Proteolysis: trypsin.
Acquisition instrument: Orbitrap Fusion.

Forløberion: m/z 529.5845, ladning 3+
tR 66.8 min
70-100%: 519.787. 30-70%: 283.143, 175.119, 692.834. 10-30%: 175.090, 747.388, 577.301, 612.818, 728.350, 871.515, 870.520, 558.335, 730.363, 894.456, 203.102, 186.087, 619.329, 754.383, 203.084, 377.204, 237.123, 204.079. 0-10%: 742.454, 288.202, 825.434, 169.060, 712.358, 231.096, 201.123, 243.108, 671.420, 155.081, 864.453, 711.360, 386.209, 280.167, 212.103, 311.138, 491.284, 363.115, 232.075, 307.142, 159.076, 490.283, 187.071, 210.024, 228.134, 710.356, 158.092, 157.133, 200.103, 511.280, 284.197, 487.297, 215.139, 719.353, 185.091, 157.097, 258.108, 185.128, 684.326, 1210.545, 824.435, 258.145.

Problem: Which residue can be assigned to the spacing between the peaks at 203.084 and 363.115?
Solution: The interval measures 160.031 and matches cysteine (C) with carbamidomethylation, residue mass 160.031.

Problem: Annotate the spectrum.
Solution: 175.119 (y1+) | 280.167 (y4++) | 386.209 (y6++) | 519.787 (y9++) | 577.301 (y10++) | 612.818 (y11++) | 692.834 (y12++) | 728.350 (y13++) | 203.084 (b2+) | 363.115 (b3+) | 158.092 (y1-NH3+) | 754.383 (y6-NH3+) | 377.204 (y6-H2O++) | 684.326 (y12-NH3++) | 719.353 (y13-H2O++) | 175.090 (a2+) | 155.081 (int GP) | 159.076 (int AD-CO) | 187.071 (int AD) | 204.079 (int AC(cam)-CO) | 232.075 (int AC(cam))

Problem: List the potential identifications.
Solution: MAC(cam)ADGPLPDRLDR [0.99]

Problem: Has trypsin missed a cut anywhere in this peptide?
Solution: The sequence shows 1: after R11.

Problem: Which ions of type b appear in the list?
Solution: b2 and b3.

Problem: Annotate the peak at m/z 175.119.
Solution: m/z 175.119, ion y1+, the last residue (R), charge 1+.

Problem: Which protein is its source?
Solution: Alpha/beta hydrolase fold-3 domain-containing protein (SPOA0408, Q5LKH3, Ruegeria pomeroyi), residues 144 to 157.